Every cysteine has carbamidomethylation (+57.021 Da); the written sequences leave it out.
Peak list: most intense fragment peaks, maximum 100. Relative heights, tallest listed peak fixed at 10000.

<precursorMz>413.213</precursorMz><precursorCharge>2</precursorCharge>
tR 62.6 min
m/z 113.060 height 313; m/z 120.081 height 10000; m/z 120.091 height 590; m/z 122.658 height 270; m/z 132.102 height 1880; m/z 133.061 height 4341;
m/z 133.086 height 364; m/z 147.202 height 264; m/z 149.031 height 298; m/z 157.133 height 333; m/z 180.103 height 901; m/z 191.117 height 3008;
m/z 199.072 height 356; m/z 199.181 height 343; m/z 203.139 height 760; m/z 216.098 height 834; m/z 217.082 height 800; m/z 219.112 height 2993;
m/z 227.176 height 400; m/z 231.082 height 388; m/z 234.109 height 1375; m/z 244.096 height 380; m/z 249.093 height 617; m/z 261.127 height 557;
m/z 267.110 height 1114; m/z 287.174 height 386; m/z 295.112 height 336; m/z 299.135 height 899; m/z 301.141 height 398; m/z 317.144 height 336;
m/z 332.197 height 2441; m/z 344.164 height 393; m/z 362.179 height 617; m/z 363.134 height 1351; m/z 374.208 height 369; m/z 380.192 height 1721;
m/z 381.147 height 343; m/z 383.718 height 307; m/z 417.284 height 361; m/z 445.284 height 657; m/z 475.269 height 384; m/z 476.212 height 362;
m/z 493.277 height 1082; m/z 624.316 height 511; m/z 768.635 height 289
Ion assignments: 120.081 imm(F), 133.061 y1, 191.117 a2, 199.181 LL-28 internal, 216.098 y2-18, 217.082 y2-17, 219.112 b2, 227.176 LL internal, 234.109 y2, 261.127 LM(ox) internal, 317.144 y3-64, 332.197 b3, 363.134 y3-18, 374.208 LLM(ox) internal, 381.147 y3, 417.284 a4, 445.284 b4, 476.212 y4-18
Ranked matches:
  FALLM(ox)TN (confidence 98%)
PTMs: oxidation on M5; Formula: C37H60N8O11S; Theoretical neutral mass: 824.4102 Da; Matched intensity: 66%; Cleavages seen: 5 of 6; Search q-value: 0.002; From protein: Uromodulin (UMOD, P07911); Species: Homo sapiens; Cleavage: one end was not made by the enzyme; Order not shown by the fragments: F1-A2

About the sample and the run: The biological source of the sample is Homo sapiens. Digestion enzyme: trypsin. Mass spectrometer Orbitrap Exploris 480, fragmentation HCD.